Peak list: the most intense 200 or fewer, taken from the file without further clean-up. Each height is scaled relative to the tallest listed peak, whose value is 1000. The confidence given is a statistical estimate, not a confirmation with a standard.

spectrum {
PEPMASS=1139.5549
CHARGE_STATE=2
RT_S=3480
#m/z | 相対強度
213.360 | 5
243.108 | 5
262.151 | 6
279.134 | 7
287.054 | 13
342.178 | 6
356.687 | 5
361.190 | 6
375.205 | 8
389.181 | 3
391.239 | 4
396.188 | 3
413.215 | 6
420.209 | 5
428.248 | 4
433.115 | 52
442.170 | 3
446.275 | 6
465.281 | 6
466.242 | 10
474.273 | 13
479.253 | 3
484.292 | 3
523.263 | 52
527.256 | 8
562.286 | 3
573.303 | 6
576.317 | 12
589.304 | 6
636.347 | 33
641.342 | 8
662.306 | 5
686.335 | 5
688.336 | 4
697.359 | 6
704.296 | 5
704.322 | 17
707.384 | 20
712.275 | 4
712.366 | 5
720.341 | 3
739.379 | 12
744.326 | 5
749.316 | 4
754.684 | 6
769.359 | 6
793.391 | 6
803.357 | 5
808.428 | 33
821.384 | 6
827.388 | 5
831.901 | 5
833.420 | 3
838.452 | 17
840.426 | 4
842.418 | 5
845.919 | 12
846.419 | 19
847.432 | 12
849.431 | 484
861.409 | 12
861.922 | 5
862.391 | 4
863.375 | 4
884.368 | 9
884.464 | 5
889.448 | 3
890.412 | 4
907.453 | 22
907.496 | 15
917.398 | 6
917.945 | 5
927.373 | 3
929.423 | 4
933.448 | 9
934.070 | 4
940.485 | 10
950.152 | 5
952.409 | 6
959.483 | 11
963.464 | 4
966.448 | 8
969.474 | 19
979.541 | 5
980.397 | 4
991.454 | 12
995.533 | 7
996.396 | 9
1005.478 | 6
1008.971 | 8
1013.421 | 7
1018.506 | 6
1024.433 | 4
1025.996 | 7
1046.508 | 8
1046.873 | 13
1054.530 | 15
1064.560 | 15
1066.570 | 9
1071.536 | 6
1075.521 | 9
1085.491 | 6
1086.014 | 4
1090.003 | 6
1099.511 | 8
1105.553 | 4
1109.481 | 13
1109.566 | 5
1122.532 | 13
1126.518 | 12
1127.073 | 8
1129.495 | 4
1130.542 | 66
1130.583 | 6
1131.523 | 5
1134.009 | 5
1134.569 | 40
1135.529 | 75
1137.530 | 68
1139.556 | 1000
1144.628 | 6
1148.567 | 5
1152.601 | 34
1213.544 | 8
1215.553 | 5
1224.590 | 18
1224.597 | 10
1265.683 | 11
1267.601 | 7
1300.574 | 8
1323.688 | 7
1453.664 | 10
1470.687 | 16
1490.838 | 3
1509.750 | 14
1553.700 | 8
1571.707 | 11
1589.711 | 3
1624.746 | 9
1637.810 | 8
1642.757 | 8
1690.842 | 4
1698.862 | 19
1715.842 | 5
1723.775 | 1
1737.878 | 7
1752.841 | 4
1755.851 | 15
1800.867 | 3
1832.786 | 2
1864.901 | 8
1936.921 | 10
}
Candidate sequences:
1) GNAVANNQDELSSAVTALGGFSR (near certain, 99%)
Monoisotopic mass: 2277.0986 Da | Precursor mass error: -1.4 ppm | Explained intensity: 50% | Backbone bonds with an ion: 17 of 22 | Order not shown by the fragments: G1-A3, D9-E10, G20-F21, S22-R23
Annotated peaks: [(1139.556, "precursor^2"), (1130.542, "precursor-H2O^2"), (523.263, "y5"), (1152.601, "y12"), (808.428, "y8"), (636.347, "y6"), (707.384, "y7"), (1470.687, "b15"), (907.496, "y9"), (1755.851, "b18"), (1509.750, "y15"), (1109.481, "b11-NH3"), (1126.518, "b11"), (1265.683, "y13"), (1936.921, "y19"), (466.242, "y4"), (1453.664, "b15-NH3"), (933.448, "y18^2"), (1624.746, "b17-H2O"), (996.396, "b10-NH3"), (375.205, "int. LGGF"), (1642.757, "b17"), (1300.574, "b13"), (1553.700, "b16-H2O"), (527.256, "b6"), (1213.544, "b12"), (1637.810, "y16"), (1013.421, "b10"), (342.178, "b4"), (413.215, "b5"), (1018.506, "y20^2"), (769.359, "b8"), (262.151, "y2"), (243.108, "b3"), (396.188, "b5-NH3")]

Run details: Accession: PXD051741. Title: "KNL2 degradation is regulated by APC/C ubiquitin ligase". Sample from Arabidopsis thaliana. Experimental condition: extract: IgG bead affinity purification, in-gel tryptic digest. The digestion used trypsin. Data acquired on maXis.